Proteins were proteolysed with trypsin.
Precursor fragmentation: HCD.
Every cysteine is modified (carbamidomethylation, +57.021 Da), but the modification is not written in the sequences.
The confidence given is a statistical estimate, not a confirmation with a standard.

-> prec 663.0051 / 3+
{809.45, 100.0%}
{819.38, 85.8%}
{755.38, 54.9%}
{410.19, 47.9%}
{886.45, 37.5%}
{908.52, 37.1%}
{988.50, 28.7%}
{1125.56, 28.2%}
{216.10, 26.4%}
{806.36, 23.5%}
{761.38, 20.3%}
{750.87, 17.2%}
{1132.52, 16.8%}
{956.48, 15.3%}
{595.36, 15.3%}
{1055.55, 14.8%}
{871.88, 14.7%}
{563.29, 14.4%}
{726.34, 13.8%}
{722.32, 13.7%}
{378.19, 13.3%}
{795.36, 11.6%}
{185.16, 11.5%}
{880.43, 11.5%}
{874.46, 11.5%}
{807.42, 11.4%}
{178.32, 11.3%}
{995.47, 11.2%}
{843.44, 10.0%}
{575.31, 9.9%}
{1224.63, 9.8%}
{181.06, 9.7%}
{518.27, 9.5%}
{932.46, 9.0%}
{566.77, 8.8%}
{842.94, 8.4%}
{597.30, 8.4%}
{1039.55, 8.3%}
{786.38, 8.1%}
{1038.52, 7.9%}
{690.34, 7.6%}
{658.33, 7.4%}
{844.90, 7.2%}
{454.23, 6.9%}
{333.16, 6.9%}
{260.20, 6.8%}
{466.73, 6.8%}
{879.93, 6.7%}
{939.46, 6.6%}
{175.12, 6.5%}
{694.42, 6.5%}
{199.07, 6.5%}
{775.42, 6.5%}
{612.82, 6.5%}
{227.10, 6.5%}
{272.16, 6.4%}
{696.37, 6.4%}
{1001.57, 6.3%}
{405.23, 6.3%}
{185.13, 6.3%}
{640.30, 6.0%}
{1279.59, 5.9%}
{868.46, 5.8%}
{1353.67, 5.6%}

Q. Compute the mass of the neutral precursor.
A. In daltons, 1985.993, from (m/z − 1.00728) × 3.

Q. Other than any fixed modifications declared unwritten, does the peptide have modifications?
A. No modifications to list.

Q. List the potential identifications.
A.
1. SQSALFEVHNIADEIASR (0.90)

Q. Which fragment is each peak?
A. 175.12 = y1; 199.07 = b2-NH3; 216.10 = b2; 272.16 = int. SAL; 563.29 = y10++; 575.31 = y5; 612.82 = y11++; 690.34 = y6; 750.87 = y13++; 761.38 = y7; 807.42 = y14++; 842.94 = y15++; 843.44 = y15++ iso1; 874.46 = y8; 886.45 = y16++; 988.50 = y9; 1125.56 = y10; 1224.63 = y11; 1353.67 = y12
Probably co-isolated: LVRPEVDVMCTAFHDNEETFLK/4 at m/z 663.32, with 260.20 = y2; 595.36 = b5; 694.42 = b6; 809.45 = b7; 880.43 = y7; 908.52 = b8; 995.47 = y8; 1132.52 = y9; 1279.59 = y10